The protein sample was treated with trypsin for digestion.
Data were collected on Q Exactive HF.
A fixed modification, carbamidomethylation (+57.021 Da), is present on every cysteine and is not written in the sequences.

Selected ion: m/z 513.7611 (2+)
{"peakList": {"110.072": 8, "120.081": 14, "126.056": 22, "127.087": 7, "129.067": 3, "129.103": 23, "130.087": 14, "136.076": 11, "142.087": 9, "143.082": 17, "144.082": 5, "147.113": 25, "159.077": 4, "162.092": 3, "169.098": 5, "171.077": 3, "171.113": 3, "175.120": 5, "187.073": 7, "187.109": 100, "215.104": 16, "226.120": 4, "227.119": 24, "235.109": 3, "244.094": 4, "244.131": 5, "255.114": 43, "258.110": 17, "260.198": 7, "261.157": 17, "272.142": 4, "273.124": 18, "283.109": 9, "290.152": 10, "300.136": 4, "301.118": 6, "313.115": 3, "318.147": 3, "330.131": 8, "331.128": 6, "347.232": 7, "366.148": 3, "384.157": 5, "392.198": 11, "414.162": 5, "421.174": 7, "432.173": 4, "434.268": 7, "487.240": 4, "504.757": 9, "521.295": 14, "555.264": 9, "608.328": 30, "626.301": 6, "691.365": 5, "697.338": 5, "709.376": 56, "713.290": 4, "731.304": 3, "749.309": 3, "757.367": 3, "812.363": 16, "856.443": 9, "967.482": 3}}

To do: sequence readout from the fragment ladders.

The precursor is at m/z 513.7611, its charge is 2+, and its neutral mass is 1025.508 Da.

y ions, from the C-terminus, starting at water plus a proton (19.018):
y1 147.113: +128.095 = K
y2 260.198: +113.085 = L/I
y3 347.232: +87.034 = S
y4 434.268: +87.036 = S
y5 521.295: +87.027 = S
y6 608.328: +87.033 = S
y7 709.376: +101.048 = T
y8 856.443: +147.067 = F
Spacing between the final y ion and MH+: 170.07 = Q with the terminal +42.01

b series from the N-terminal end, starting value H+ (1.007):
b1 171.077: +170.070 = Q with the terminal +42.01
b2 318.147: +147.070 = F

Calculated mass 1025.503 Da; matched peptide [+42.0106]-QFTSSSSIK. Telling L from I takes more than these masses.

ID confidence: probable, 85%
Explained peaks:
120.081 → Imm-F
129.103 → y1-H2O
130.087 → y1-NH3
143.082 → a1
147.113 → y1
171.077 → b1
260.198 → y2
290.152 → a2
300.136 → b2-H2O
301.118 → b2-NH3
318.147 → b2
347.232 → y3
434.268 → y4
504.757 → parent-H2O^2
521.295 → y5
608.328 → y6
691.365 → y7-H2O
709.376 → y7
749.309 → b7-H2O
856.443 → y8